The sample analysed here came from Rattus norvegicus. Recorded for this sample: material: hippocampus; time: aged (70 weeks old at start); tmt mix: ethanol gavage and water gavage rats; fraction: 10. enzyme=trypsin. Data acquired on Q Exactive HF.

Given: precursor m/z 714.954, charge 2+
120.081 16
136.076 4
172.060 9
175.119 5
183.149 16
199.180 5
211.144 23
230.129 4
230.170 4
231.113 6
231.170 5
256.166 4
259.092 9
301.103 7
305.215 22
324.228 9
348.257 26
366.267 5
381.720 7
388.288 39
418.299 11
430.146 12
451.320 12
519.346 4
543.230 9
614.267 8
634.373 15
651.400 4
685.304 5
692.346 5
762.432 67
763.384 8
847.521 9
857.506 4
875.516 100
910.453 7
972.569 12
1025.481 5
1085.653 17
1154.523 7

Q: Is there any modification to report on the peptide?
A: Yes, it has a TMTpro tag on the N-terminus.

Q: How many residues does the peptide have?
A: 10 residues.

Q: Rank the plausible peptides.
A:
#1 (+304.21)-LTDQLPLIIV (prob. 99%)

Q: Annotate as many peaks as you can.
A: 183.149 (int(LP-CO)) | 211.144 (int(LP)) | 231.170 (y2) | 305.215 (tag ion) | 324.228 (int(LPL)) | 418.299 (b1) | 519.346 (b2) | 634.373 (b3) | 762.432 (b4) | 847.521 (a5) | 857.506 (b5-H2O) | 875.516 (b5) | 972.569 (b6) | 1085.653 (b7)

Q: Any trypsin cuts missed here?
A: No site was missed.

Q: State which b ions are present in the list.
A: b1, b2, b3, b4, b5, b6 and b7.